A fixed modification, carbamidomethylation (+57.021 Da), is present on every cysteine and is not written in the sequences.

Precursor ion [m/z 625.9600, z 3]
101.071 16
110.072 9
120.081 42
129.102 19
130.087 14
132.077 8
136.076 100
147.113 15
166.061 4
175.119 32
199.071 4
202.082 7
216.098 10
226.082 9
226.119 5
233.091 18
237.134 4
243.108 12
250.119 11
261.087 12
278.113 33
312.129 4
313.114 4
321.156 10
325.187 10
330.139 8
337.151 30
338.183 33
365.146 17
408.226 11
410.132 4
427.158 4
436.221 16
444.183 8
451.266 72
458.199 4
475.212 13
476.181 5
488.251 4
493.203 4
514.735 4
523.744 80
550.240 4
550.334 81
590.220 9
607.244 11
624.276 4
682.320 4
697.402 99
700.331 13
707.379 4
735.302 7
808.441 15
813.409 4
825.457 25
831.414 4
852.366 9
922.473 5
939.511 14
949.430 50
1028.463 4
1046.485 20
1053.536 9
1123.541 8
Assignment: YNSQNQSNNQFVLYR selected as M+1
Match confidence: low
Alternative assignments: YNSQNQ[Deamidated]SNNQFVLYR, very low; YNSQNQSN[Deamidated]NQFVLYR, very low
Protein match: Kininogen-1 (KNG1, P01042)
Protein's organism: Homo sapiens
Neutral mass: 1874.858 Da (M+1 peak)
Labelled peaks (best match): 101.07 (Q immonium); 120.08 (F immonium); 136.08 (Y immonium); 175.12 (y1); 202.08 (internal NS); 216.10 (internal SQ); 243.11 (internal QN); 250.12 (a2); 261.09 (b2-NH3); 278.11 (b2); 312.13 (internal NSQ-H2O); 321.16 (y2-NH3); 330.14 (internal NSQ); 337.15 (a3); 338.18 (y2); 365.15 (b3); 444.18 (internal NSQN); 451.27 (y3); 458.20 (internal SQNQ); 476.18 (b4-NH3); 493.20 (b4); 550.33 (y4); 590.22 (b5-NH3); 607.24 (b5); 697.40 (y5); 735.30 (b6); 808.44 (y6-NH3); 825.46 (y6); 922.47 (y7-NH3); 939.51 (y7); 1053.54 (y8); 1123.54 (y9-NH3)

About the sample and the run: The sample under study is from Homo sapiens. Sample conditions: material: serum. enzyme=trypsin. Fragmentation technique: HCD.